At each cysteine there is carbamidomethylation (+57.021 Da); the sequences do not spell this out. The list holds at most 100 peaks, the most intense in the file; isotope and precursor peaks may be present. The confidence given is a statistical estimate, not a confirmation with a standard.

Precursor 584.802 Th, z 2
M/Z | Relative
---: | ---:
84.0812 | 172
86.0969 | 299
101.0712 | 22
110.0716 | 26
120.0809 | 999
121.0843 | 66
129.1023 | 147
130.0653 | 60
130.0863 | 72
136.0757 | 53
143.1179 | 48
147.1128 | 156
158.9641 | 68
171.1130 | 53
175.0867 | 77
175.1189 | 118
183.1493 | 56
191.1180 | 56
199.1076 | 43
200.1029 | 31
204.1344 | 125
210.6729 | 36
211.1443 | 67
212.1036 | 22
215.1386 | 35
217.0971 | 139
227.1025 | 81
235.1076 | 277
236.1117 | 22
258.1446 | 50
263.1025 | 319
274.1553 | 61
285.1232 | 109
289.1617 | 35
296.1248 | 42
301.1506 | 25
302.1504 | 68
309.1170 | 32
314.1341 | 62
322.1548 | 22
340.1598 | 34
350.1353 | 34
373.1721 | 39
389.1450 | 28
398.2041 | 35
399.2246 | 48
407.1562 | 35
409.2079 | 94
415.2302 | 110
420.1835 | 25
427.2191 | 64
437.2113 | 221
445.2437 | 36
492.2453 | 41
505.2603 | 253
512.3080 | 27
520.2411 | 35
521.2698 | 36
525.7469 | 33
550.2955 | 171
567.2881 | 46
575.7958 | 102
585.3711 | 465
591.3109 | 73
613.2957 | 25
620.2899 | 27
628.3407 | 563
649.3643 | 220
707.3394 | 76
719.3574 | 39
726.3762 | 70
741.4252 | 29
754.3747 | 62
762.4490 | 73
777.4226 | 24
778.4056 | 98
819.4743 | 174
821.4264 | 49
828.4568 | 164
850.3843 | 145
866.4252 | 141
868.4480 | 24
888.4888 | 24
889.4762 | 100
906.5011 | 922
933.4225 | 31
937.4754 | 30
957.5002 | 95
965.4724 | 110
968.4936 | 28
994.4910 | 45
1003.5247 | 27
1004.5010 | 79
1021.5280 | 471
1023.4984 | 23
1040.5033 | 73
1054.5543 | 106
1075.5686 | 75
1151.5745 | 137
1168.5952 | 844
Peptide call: no confident match

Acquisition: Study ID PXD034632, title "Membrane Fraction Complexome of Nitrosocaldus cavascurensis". The specimen is from Candidatus Nitrosocaldus cavascurensis. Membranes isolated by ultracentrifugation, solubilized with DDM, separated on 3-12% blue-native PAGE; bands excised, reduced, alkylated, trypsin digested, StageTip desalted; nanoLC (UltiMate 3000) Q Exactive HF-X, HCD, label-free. Sample conditions: material: cell membrane fraction; medium: freshwater medium with 1 mM ammonium chloride and 1 mM pyruvate; setting: bioreactor batch culture at 68 °C, pH 7.0; extract: n-dodecyl-beta-D-maltoside solubilized membrane proteins, blue-native PAGE gel bands. The peptides result from digestion with trypsin. Fragments with a clear isotope pattern were recalculated as singly charged ions.